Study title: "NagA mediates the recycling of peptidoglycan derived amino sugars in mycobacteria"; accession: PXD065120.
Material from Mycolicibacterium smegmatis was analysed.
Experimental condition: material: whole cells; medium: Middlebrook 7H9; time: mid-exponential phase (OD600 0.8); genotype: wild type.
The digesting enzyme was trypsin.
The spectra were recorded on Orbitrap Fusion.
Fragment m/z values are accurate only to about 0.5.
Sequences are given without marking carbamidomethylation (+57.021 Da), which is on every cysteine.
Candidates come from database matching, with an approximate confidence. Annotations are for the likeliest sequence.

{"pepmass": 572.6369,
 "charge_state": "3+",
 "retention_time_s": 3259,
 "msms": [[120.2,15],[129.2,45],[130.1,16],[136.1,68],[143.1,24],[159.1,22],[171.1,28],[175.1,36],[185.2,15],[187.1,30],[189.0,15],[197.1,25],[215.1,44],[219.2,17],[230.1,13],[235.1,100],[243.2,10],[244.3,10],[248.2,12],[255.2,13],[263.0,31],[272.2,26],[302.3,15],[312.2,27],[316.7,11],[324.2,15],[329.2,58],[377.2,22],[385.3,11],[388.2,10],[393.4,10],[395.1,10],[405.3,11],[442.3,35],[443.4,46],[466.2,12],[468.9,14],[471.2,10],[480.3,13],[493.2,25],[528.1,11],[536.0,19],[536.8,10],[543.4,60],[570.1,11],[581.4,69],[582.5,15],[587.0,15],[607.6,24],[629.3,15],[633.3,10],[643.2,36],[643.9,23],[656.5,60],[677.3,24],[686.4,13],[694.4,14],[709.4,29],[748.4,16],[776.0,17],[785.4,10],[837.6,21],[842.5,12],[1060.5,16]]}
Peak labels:
656.5: y6
543.4: y5
329.2: y3
215.1: y2-NH3
175.1: y1
442.3: y4
312.2: y3-NH3
272.2: y5²⁺
219.2: a2
1060.5: b10
120.2: imm F
694.4: b13²⁺
842.5: y8
466.2: b9²⁺
393.4: y7²⁺
785.4: y7
Candidate: VFKTPDGEGELTLPGR (highly likely, 90%)
Modifications: none
Elemental formula: C76H122N20O25
Matched intensity: 30%
Bond coverage: 7 of 15
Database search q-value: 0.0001
Protein match: Malate synthase G (glcB, I7FMS9)
Position in protein: 321-336
Residues the ladder does not order: V1-E8, P14-G15